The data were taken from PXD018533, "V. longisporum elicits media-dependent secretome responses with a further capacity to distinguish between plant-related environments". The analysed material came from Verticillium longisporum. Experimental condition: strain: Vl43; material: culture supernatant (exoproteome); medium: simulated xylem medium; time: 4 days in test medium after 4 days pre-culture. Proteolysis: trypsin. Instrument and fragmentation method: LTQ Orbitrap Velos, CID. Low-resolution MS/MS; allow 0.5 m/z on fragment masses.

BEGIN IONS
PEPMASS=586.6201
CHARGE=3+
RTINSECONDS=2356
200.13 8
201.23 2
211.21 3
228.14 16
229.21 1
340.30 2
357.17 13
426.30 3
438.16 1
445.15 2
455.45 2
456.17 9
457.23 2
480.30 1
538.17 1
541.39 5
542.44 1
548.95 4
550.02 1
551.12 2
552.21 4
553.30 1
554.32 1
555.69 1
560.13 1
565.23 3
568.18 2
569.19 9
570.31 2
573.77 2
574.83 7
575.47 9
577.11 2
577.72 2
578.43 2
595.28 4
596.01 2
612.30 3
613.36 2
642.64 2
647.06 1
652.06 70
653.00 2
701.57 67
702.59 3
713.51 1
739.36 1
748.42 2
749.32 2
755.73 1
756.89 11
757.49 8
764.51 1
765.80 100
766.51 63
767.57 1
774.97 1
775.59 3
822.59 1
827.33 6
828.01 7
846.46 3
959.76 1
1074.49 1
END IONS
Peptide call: NLEVLN[Deamidated]DIAYAN[Deamidated]GGHR (0.95)
PTMs: deamidation on N6 and deamidation on N12; Molecular formula: C75H116N22O27; Calculated mass: 1756.8380 Da; Error: +0.3 ppm; Explained intensity: 65%; Backbone bonds with an ion: 7 of 15; Observed mass: 1756.838 Da; Order not shown by the fragments: N1-L2, N6-I8, A9-Y10, A11-N12, G13-R16
Interpreted peaks:
200.13 a2
211.21 b2-NH3
228.14 b2
357.17 b3
426.30 y4
456.17 b4
457.23 b4 13C
552.21 b5-NH3
553.30 b5-NH3 13C
569.19 b5
570.31 b5 13C
612.30 y6
613.36 y6 13C
652.06 y12^2
701.57 y13^2
756.89 y14-H2O^2
765.80 y14^2
846.46 y8